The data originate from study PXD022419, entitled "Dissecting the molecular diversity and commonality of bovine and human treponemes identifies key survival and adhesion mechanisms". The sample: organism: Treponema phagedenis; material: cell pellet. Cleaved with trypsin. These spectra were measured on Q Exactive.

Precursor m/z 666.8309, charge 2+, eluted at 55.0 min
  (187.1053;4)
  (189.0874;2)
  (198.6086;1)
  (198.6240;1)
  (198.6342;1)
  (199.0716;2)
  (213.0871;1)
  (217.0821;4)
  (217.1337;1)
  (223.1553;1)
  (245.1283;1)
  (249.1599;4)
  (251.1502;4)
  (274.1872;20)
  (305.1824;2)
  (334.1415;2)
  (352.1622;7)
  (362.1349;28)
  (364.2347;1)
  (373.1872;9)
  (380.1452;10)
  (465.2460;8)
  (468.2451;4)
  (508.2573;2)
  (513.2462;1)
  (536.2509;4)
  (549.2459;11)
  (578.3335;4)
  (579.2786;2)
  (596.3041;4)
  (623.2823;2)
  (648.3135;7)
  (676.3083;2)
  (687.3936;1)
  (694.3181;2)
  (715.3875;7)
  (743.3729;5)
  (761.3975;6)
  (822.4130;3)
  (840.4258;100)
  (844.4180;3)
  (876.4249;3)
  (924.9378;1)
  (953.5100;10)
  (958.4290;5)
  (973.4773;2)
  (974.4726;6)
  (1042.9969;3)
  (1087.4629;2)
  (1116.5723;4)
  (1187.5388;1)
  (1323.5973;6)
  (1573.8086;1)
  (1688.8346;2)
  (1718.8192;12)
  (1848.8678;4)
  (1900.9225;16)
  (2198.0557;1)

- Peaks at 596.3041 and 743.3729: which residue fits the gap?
  Peak-to-peak difference 147.0688; matches phenylalanine (F), residue mass 147.0684.

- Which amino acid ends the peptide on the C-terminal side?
  Lysine, i.e. K.

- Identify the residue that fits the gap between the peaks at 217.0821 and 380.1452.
  The gap comes to 163.0631. The residue that fits is tyrosine (Y), residue mass 163.0633.

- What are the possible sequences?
  DTYIPFQYSAK 0.99

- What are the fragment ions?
  a2 (189.0874), b2-H2O (199.0716), b2 (217.0821), internal PF-CO (217.1337), internal PF (245.1283), y3 (305.1824), b3-H2O (362.1349), internal PFQ (373.1872), b3 (380.1452), y4 (468.2451), internal PFQY (536.2509), y5-NH3 (579.2786), y5 (596.3041), internal PFQYS (623.2823), internal PFQYSA (694.3181), y6 (743.3729), y7-H2O (822.4130), y7 (840.4258), y8 (953.5100), y9 (1116.5723)
Likely also present: DVHLIHVEPERDFTPDLVC(cam)DVR, 4+, precursor 666.08. Ions: y2 (274.1872), b3 (352.1622), b4 (465.2460), y4 (549.2459), b5 (578.3335), y5 (648.3135), b6 (715.3875), y6 (761.3975), y7 (876.4249), y8 (973.4773), b14 (1688.8346), y14 (1718.8192), b16 (1900.9225)